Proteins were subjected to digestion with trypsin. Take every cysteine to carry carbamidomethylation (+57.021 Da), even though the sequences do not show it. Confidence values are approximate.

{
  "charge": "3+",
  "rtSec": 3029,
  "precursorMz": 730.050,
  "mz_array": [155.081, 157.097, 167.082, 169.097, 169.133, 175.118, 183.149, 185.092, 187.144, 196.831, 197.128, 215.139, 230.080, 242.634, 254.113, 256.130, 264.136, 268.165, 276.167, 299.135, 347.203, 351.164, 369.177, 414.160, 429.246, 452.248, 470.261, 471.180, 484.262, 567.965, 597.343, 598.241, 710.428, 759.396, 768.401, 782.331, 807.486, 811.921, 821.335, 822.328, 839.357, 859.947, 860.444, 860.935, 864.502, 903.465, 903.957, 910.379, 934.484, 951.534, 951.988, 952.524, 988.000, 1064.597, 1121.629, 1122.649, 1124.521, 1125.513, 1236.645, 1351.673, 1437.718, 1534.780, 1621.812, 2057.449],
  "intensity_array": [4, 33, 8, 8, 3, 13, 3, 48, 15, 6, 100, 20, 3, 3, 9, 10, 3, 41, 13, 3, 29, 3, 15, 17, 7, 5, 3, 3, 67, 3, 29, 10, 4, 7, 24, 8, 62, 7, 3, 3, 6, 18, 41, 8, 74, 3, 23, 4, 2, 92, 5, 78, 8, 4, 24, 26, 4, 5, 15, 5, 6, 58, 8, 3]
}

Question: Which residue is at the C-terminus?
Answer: Arginine (R)

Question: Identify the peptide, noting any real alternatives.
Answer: LTAPSPSPSNDGLSGPLLHATR
Est. probability: 99%

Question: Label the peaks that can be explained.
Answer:
* 175.118 = y1
* 276.167 = y2
* 347.203 = y3
* 484.262 = y4
* 242.634 = y4^2
* 597.343 = y5
* 710.428 = y6
* 807.486 = y7
* 864.502 = y8
* 951.534 = y9
* 1121.629 = y11
* 1236.645 = y12
* 1437.718 = y14
* 1534.780 = y15
* 1621.812 = y16
* 859.947 = y17^2
* 903.465 = y18^2
* 951.988 = y19^2
* 215.139 = b2
* 470.261 = b5
* 1124.521 = b12
* 759.396 = y15-NH3^2
* 197.128 = b2-H2O
* 268.165 = b3-H2O
* 452.248 = b5-H2O
* 187.144 = a2
* 155.081 = int GP
* 157.097 = int PS-CO
* 167.082 = int PS-H2O
* 169.097 = int AP
* 185.092 = int PS
* 256.130 = int APS
* 299.135 = int PSN
* 369.177 = int PSPS
* 414.160 = int PSND
* 471.180 = int PSNDG
* 598.241 = int PSPSND

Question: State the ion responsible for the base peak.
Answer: mz=197.128; ion=b2-H2O; description=the first 2 residues (LT), charge 1+ after loss of water

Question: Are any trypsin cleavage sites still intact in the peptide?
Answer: Count: 0.